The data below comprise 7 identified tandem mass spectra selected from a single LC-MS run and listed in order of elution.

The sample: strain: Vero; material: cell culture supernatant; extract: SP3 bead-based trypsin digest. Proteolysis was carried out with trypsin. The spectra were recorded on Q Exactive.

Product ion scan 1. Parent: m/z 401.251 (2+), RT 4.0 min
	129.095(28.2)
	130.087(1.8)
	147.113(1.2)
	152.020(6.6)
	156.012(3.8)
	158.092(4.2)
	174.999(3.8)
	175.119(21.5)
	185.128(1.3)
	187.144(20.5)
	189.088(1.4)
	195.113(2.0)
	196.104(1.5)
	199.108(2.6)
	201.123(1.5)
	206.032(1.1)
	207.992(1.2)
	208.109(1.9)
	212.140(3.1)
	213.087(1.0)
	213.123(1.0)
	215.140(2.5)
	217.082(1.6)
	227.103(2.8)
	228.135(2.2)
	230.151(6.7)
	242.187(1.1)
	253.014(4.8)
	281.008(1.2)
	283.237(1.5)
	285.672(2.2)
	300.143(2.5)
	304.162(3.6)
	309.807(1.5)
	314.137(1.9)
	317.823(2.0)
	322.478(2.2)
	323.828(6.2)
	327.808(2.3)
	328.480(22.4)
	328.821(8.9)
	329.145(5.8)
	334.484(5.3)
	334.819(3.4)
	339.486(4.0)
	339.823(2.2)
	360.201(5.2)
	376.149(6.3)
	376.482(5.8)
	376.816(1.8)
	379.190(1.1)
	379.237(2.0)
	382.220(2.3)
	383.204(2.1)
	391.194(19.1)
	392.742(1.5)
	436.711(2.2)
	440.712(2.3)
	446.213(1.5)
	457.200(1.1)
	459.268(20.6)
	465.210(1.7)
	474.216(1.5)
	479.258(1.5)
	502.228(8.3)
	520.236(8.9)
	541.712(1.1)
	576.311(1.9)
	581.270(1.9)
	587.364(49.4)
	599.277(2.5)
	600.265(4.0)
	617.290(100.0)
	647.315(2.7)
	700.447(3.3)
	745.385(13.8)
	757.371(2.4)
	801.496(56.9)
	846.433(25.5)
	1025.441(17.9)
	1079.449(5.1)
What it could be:
1) TLKVQGR (confidence 0.95)
Formula: C34H64N12O10
Theoretical neutral mass: 800.4868 Da
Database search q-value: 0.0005
Source protein: Inter-alpha-trypsin inhibitor heavy chain H4 (ITIH4, Q3T052)
Observed mass: 800.487 Da
Explained peaks:
parent: 801.496
y5: 587.364
y1: 175.119
y4: 459.268
a2: 187.144
y3: 360.201
y1-NH3: 158.092
y6: 700.447
b2: 215.140
y5-NH3^2: 285.672
parent-NH3^2: 392.742

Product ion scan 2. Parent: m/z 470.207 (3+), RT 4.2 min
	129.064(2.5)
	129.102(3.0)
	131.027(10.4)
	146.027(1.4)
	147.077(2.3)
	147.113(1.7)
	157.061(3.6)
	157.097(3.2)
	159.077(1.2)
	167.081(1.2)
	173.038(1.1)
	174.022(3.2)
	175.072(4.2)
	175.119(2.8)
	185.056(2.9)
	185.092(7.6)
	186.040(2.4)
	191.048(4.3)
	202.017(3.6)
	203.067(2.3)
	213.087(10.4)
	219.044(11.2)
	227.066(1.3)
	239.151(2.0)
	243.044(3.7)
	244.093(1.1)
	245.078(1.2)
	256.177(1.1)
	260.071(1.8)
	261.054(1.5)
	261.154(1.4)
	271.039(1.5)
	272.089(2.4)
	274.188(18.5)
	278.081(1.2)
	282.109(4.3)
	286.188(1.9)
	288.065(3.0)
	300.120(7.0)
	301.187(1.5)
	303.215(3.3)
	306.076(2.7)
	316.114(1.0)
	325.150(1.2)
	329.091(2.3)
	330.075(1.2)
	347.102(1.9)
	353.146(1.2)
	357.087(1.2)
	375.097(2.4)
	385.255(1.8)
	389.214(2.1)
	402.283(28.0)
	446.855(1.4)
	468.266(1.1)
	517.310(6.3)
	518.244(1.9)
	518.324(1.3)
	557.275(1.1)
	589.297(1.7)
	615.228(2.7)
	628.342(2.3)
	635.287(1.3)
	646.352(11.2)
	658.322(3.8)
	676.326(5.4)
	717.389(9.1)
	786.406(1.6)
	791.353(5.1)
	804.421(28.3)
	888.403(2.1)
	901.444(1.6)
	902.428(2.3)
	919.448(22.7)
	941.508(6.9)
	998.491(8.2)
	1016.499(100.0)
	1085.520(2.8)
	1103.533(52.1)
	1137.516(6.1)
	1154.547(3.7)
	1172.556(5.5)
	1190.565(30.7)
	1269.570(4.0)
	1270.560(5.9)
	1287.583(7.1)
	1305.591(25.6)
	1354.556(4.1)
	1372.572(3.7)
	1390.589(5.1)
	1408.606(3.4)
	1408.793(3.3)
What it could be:
1) CDSSPDSAEDVRK (confidence 0.99)
Formula: C54H89N17O25S
Theoretical neutral mass: 1407.5936 Da
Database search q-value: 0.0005
Observed mass: 1407.599 Da
Explained peaks:
y9: 1016.499
y10: 1103.533
y11: 1190.565
y7: 804.421
y3: 402.283
y12: 1305.591
y8: 919.448
y5: 646.352
b2: 219.044
int PD: 213.087
y6: 717.389
y9-H2O: 998.491
int SP: 185.092
y12-H2O: 1287.583
int SPD: 300.120
y4: 517.310
y11-H2O: 1172.556
a2: 191.048
int SPD-H2O: 282.109
int SS: 175.072
int SS-H2O: 157.061
parent: 1408.606
y2: 303.215
int SP-CO: 157.097
y1-H2O: 129.102
b3-H2O: 288.065
int DS-H2O: 185.056
y10-H2O: 1085.520
int PDSAED: 615.228
b3: 306.076
b4-H2O: 375.097
y8-NH3: 902.428
y5-H2O: 628.342
int SS-CO: 147.077
int DS: 203.067
y2-NH3: 286.188
y3-NH3: 385.255
y1: 147.113
y8-H2O: 901.444
y7-H2O: 786.406
int ED-H2O: 227.066
int SA: 159.077
a3: 278.081
int ED: 245.078
int SP-H2O: 167.081
int VR: 256.177
int AED: 316.114

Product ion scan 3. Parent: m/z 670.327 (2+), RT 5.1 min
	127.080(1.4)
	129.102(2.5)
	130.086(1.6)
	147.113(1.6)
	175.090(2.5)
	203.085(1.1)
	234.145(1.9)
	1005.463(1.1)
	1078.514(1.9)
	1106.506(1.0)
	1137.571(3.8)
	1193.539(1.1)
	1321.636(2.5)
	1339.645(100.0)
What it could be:
1) AMTNLRQCSTSK (confidence 0.90)
Formula: C52H94N18O19S2
Theoretical neutral mass: 1338.6384 Da
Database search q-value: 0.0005
Source protein: Serotransferrin (TF, Q29443)
Observed mass: 1338.639 Da
Explained peaks:
parent: 1339.645
y10: 1137.571
a2: 175.090
y1-H2O: 129.102
y2: 234.145
a10: 1078.514
y1: 147.113
y1-NH3: 130.086
b11: 1193.539
b2: 203.085
b9: 1005.463
b10: 1106.506

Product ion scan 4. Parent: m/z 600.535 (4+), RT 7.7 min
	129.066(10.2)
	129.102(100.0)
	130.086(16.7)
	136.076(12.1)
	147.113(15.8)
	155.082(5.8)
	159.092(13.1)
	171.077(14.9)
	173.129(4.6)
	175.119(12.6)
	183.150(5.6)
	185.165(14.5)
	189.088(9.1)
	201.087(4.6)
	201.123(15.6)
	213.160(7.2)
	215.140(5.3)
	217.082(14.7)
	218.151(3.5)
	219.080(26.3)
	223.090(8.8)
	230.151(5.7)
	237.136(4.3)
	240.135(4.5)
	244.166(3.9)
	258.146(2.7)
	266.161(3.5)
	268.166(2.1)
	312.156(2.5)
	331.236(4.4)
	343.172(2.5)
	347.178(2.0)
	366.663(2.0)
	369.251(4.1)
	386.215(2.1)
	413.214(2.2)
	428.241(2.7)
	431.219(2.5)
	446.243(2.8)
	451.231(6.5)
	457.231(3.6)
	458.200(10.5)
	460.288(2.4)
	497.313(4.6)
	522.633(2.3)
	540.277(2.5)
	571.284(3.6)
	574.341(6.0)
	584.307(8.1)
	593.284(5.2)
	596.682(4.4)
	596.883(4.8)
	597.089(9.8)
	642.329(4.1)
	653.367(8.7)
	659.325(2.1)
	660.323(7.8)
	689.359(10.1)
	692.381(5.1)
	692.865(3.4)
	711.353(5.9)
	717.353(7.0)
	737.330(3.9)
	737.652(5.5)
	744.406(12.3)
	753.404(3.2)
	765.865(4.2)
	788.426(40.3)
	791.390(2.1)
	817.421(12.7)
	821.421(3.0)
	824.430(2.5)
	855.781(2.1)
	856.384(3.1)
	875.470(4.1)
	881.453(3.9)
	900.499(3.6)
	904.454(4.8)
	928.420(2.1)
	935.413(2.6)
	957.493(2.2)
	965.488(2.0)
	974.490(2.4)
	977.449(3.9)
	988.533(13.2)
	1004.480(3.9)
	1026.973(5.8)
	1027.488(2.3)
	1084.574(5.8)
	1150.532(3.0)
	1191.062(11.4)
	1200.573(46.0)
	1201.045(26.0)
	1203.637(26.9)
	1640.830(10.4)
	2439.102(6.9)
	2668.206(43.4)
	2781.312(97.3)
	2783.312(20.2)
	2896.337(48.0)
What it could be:
1) CFKEHSSLAFWKTDASDVKPC (confidence 0.90)
Formula: C107H159N27O32S2
Theoretical neutral mass: 2398.1086 Da
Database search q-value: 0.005
Source protein: Beta-2-glycoprotein 1 (APOH, A0A0D9QVR9)
Observed mass: 2398.111 Da
Explained peaks:
y2: 219.080
imm(W): 159.092
b8-NH3^2: 458.200
a2: 223.090
b18^2: 1026.973
b17^2: 977.449
b10: 1150.532
y4: 446.243
y9: 935.413
y3: 347.178
b6^2: 366.663

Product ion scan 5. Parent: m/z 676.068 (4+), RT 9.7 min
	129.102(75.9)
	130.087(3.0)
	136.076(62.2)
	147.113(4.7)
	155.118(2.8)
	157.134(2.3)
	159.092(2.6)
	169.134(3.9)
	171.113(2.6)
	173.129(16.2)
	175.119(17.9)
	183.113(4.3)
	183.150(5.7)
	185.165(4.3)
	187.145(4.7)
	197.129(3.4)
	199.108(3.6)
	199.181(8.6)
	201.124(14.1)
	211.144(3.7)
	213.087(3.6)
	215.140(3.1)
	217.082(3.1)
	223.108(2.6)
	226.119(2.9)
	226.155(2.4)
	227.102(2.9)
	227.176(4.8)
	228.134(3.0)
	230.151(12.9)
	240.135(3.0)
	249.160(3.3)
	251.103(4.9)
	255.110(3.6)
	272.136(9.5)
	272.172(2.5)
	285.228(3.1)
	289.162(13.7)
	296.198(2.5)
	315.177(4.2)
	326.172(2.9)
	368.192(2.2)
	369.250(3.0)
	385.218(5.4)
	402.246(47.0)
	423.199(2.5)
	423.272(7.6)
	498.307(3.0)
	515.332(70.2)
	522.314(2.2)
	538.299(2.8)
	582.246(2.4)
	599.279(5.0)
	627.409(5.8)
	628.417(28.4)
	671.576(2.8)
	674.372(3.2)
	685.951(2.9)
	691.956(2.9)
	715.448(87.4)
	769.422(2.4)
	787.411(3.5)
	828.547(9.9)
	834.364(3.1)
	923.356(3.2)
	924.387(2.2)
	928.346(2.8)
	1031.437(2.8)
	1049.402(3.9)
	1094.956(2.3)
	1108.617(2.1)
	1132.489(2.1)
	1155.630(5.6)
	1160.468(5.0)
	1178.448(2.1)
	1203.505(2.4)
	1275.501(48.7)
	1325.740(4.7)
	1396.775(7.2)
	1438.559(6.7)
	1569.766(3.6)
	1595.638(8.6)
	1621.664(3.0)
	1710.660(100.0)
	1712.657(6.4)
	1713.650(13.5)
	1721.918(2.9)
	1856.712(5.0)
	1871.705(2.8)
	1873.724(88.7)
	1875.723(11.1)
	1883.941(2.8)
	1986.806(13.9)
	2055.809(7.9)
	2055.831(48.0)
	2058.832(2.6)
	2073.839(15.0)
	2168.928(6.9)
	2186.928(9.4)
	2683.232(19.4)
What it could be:
1) CCTKPESERMPCTEDYLSLILNR (confidence 0.90)
Formula: C112H185N31O38S4
Theoretical neutral mass: 2700.2380 Da
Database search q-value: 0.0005
Source protein: Albumin (ALB, P02769)
Observed mass: 2700.243 Da
Explained peaks:
b15: 1710.660
b16: 1873.724
y6: 715.448
y4: 515.332
imm(Y): 136.076
b18-H2O: 2055.831
y3: 402.246
y5: 628.417
y1: 175.119
int LS-CO: 173.129
b18: 2073.839
int LS: 201.124
b17: 1986.806
y2: 289.162
int TK: 230.151
y2-NH3: 272.136
b19: 2186.928
int LI-CO: 199.181
b14: 1595.638
b19-H2O: 2168.928
y3-NH3: 385.218
b16-NH3: 1856.712
int PESER: 599.279
int LI: 227.176
int LS-H2O: 183.113
int PE-CO: 199.108
int ES: 217.082
int LN: 228.134
y4-NH3: 498.307
b18^3: 691.956
int PE: 227.102
int KP: 226.155

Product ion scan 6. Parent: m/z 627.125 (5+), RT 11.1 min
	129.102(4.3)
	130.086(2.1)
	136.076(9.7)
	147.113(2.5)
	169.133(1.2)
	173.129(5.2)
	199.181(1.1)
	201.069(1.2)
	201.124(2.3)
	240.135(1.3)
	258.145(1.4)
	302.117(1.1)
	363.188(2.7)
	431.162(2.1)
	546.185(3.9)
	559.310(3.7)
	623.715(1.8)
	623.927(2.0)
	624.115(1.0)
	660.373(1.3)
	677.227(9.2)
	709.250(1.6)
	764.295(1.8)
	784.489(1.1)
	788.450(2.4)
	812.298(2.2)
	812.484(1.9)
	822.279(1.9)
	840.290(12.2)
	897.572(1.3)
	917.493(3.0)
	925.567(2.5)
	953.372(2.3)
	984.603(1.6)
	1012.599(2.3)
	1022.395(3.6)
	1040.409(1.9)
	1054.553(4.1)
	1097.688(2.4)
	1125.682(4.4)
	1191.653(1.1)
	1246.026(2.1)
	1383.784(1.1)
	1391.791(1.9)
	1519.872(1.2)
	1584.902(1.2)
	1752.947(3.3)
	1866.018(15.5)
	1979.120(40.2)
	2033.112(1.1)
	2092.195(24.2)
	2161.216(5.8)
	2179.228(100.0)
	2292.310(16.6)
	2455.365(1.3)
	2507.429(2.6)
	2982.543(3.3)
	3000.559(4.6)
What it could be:
1) MPCTEDYLSLILNRLCVLHEKTPVSEK (confidence 0.99)
Formula: C137H227N35O42S3
Theoretical neutral mass: 3130.5865 Da
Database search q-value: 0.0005
Source protein: Albumin (ALB, P02769)
Observed mass: 3130.589 Da
Explained peaks:
y19: 2179.228
y17: 1979.120
y18: 2092.195
y20: 2292.310
y16: 1866.018
b7: 840.290
imm(Y): 136.076
b6: 677.227
y19-H2O: 2161.216
int LS-CO: 173.129
y26: 3000.559
y1-H2O: 129.102
y9: 1054.553
int PCTED: 546.185
y5: 559.310
b9-H2O: 1022.395
y26-H2O: 2982.543
y15: 1752.947
y8: 917.493
y3: 363.188
y1: 147.113
y7: 788.450
int LS: 201.124
b8: 953.372
a7: 812.298
int PCTE: 431.162
y1-NH3: 130.086
b9: 1040.409
b7-H2O: 822.279
parent-NH3^5: 623.715
int PCTEDY: 709.250
y2-H2O: 258.145
y21: 2455.365
y17^3: 660.373
int PC: 201.069
int PCT: 302.117

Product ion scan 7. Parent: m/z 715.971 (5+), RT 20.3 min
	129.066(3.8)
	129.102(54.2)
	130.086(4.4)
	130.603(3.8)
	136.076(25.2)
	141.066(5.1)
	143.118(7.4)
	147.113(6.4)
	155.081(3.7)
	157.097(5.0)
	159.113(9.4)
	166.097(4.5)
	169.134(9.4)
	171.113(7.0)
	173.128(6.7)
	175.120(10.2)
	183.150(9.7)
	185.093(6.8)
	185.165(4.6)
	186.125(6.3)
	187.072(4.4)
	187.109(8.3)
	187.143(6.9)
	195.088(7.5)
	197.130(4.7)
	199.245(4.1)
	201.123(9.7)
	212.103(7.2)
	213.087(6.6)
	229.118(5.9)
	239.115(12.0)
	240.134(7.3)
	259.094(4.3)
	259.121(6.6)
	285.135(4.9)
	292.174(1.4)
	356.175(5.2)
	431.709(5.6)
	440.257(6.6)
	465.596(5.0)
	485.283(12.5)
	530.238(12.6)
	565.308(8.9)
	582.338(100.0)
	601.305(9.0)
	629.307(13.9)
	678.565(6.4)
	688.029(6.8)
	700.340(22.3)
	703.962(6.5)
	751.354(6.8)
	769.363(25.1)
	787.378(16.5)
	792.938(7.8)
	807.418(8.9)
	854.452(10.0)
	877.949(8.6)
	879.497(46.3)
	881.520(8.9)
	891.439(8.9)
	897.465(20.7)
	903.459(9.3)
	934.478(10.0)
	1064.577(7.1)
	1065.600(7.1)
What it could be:
1) HTFSGVASVESSSGEAFHVGKTPIVGQPSIPGGPVR (confidence 0.90)
Formula: C158H247N45O50
Theoretical neutral mass: 3574.8168 Da
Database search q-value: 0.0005
Source protein: Alpha-2-HS-glycoprotein (AHSG, P12763)
Observed mass: 3574.819 Da
Explained peaks:
y6: 582.338
int GV-CO: 129.102
y9: 879.497
b8-H2O: 769.363
b7: 700.340
y27^3: 897.465
b8: 787.378
b6: 629.307
b5: 530.238
y5: 485.283
b2: 239.115
y1: 175.120
y26^3: 854.452
int SI: 201.123
int PV-CO: 169.134
int SV-CO: 159.113
y6-NH3: 565.308
int SV: 187.109
int VA-CO: 143.118
int PGG: 212.103
y11: 1064.577
int VA: 171.113
int PS: 185.093
int SI-CO: 173.128
y9^2: 440.257
y3^2: 186.125
int VE: 229.118
int AFH: 356.175
int GV: 157.097
int FH: 285.135
int PV: 197.130
int GE: 187.072
int PG: 155.081